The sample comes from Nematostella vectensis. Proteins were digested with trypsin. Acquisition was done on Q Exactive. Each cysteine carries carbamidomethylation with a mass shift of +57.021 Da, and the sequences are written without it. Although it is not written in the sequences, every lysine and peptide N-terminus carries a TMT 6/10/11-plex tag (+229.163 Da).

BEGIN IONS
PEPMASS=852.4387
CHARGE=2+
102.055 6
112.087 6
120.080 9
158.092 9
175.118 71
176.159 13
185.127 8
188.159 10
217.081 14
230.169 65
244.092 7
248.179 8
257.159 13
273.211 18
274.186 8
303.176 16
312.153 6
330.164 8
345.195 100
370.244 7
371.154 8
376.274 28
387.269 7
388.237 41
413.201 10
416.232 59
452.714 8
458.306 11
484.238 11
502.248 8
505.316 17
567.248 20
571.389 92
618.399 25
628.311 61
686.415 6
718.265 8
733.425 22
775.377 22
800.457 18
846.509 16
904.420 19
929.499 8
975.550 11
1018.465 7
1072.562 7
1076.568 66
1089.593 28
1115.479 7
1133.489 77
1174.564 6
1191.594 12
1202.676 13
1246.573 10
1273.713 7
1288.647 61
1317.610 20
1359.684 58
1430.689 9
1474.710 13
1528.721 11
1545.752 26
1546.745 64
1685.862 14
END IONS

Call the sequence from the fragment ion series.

The neutral mass of the precursor (m/z 852.4387, 2+) is 1702.863 Da.

Stepping through the y ions from the C-terminus, beginning from water plus a proton (19.018):
y1 175.118: +156.100 = R
y2 274.186: +99.068 = V
y3 387.269: +113.083 = L/I
y4 458.306: +71.037 = A
y5 571.389: +113.083 = L/I
y6 686.415: +115.026 = D
y7 800.457: +114.042 = N
y8 929.499: +129.042 = E
y9 1076.568: +147.069 = F
y10 1191.594: +115.026 = D
y11 1288.647: +97.053 = P
y12 1359.684: +71.037 = A
The gap from the last y ion to the whole peptide (MH+) is 344.19, which corresponds to D with the terminal +229.16

Reading from the N-terminal end, the b series starts at a proton (1.007):
b1 345.195: +344.188 = D with the terminal +229.16
b2 416.232: +71.037 = A
b4 628.311: +212.079 = a gap that fits D + P (order open)
b5 775.377: +147.066 = F
b6 904.420: +129.043 = E
b7 1018.465: +114.045 = N
b8 1133.489: +115.024 = D
b9 1246.573: +113.084 = L/I
b10 1317.610: +71.037 = A
b11 1430.689: +113.079 = L/I
From: last b ion; to: whole peptide (MH+ - H2O); difference: 255.17 = a gap that fits R + V (order open)

Calculated mass 1702.873 Da; matched peptide DAPDFENDIALVR. The masses do not tell L from I, so that choice is not read from the ladders.

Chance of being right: 0.99
Peak assignments: 102.055 is immonium E; 112.087 is immonium R-NH3; 120.080 is immonium F; 158.092 is y1-NH3+; 175.118 is y1+; 185.127 is internal IA; 230.169 is tag ion; 244.092 is internal EN; 257.159 is y2-NH3+; 274.186 is y2+; 345.195 is b1+; 370.244 is y3-NH3+; 387.269 is y3+; 388.237 is a2+; 416.232 is b2+; 458.306 is y4+; 571.389 is y5+; 628.311 is b4+; 686.415 is y6+; 718.265 is internal PDFEND; 775.377 is b5+; 800.457 is y7+; 904.420 is b6+; 929.499 is y8+; 1018.465 is b7+; 1076.568 is y9+; 1115.479 is b8-H2O+; 1133.489 is b8+; 1174.564 is y10-NH3+; 1191.594 is y10+; 1246.573 is b9+; 1288.647 is y11+; 1317.610 is b10+; 1359.684 is y12+; 1430.689 is b11+